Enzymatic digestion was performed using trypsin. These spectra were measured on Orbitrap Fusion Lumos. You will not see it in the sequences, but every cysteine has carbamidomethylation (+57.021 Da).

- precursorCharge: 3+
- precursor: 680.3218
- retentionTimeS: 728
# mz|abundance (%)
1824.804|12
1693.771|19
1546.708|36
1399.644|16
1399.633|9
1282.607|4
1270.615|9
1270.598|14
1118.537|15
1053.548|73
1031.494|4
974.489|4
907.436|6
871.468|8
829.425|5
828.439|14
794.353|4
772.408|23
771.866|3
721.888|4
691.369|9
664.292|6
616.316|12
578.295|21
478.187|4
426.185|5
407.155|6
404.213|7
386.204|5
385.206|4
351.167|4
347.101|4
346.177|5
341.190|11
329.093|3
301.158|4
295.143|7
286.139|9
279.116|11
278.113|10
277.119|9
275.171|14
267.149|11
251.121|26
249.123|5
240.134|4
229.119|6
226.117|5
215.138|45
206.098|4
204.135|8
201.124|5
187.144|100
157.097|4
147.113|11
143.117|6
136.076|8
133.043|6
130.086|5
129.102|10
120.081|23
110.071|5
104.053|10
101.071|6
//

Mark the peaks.
- 147.113: y1
- 578.295: y5
- 828.439: y7
- 1053.548: y9
- 1270.598: y11
- 1399.644: y12
- 1546.708: y13
- 1693.771: y14
- 1824.804: y15
- 215.138: b2
- 346.177: b3
- 129.102: y1-18
- 130.086: y1-17
- 187.144: a2
- 226.117: int PQ
- 249.123: int FE-28
- 251.121: int MF-28
- 267.149: int FF-28
- 277.119: int FE
- 279.116: int MF
- 295.143: int FF
- 329.093: int EGC-18
- 347.101: int EGC
- 426.185: int MFF
- 101.071: immonium Q
- 104.053: immonium M
- 110.071: immonium H
- 120.081: immonium F
- 133.043: immonium C(cam)

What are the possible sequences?
TLMFFEGCPQHLGCTIK (prob. 0.99)

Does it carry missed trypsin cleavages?
Missed cleavages: none.